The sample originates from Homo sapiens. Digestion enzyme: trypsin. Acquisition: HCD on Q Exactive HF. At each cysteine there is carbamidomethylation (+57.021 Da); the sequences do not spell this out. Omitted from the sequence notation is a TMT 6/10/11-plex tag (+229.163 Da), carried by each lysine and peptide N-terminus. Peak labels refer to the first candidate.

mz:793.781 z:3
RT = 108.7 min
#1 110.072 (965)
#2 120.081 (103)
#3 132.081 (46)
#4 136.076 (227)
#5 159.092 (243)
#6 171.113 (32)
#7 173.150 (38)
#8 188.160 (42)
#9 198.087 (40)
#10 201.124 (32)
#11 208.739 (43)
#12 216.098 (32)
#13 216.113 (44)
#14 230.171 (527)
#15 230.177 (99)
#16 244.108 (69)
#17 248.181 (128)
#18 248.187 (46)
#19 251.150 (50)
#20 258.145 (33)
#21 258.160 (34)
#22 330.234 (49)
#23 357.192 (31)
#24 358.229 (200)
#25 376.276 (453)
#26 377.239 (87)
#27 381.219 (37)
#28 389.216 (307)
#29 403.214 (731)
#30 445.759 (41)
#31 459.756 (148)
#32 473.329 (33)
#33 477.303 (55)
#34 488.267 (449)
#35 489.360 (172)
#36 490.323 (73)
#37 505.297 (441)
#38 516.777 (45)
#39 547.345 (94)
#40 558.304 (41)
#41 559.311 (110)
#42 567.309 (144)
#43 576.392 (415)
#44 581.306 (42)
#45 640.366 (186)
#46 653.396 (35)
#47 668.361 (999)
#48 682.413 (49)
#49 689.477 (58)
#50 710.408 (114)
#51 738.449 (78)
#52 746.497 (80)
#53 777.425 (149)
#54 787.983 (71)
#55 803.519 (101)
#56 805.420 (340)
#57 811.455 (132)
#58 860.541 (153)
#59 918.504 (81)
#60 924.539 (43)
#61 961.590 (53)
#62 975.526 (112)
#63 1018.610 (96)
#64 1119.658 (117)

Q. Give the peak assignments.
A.
376.276: y1 +K
489.360: y2 +L
576.392: y3 +S
689.477: y4 +I
746.497: y5 +G
803.519: y6 +G
860.541: y7 +G
961.590: y8 +T
1018.610: y9 +G
1119.658: y10 +T
358.229: b1 +Q
505.297: b2 +F
668.361: b3 +Y
805.420: b4 +H
403.214: b4++
918.504: b5 +L
459.756: b5++
975.526: b6 +G
488.267: b6++
581.306: b7++ +W
330.234: a1
477.303: a2
640.366: a3
777.425: a4
171.113: int(LG)
198.087: int(GTG-H2O)
201.124: int(VT)
216.098: int(GTG)
216.113: int(GW-CO)
244.108: int(GW)
251.150: int(HL)
258.145: int(VTG)
357.192: int(LGW)
110.072: imm. H
120.081: imm. F
136.076: imm. Y
159.092: imm. W
230.171: whole tag

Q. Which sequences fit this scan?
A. QFYHLGWVTGTGGGISLK
Chance of being right: 99%